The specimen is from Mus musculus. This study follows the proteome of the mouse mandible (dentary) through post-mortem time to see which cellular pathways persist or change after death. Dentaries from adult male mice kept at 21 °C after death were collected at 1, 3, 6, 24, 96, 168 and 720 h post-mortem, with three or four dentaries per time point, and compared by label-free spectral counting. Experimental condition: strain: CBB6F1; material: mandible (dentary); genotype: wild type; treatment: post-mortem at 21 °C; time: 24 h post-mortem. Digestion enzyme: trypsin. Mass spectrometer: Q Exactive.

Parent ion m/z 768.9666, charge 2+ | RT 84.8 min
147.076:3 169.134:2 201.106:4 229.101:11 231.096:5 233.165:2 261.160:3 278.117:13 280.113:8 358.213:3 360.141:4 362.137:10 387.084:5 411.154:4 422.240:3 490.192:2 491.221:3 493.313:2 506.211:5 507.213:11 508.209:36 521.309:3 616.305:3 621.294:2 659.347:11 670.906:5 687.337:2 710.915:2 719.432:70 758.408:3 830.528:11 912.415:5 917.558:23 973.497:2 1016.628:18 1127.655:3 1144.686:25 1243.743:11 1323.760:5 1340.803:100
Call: VPPVQVSPLIKFGR (confidence 99%)
Monoisotopic mass: 1535.9188 Da | Precursor error: -0.1 ppm | Share of listed intensity explained: 63% | Bonds covered: 7 of 13 | Organism: Mus musculus | Stretches of unproven order: V6-S7, P8-L9, I10-R14
Assignments: 169.134 a2 | 422.240 internal PPVQ | 493.313 a5 | 521.309 b5 | 670.906 y12++ | 710.915 y13-NH3++ | 719.432 y13++ | 830.528 y7 | 917.558 b9 | 1016.628 y9 | 1127.655 y10-NH3 | 1144.686 y10 | 1243.743 y11 | 1340.803 y12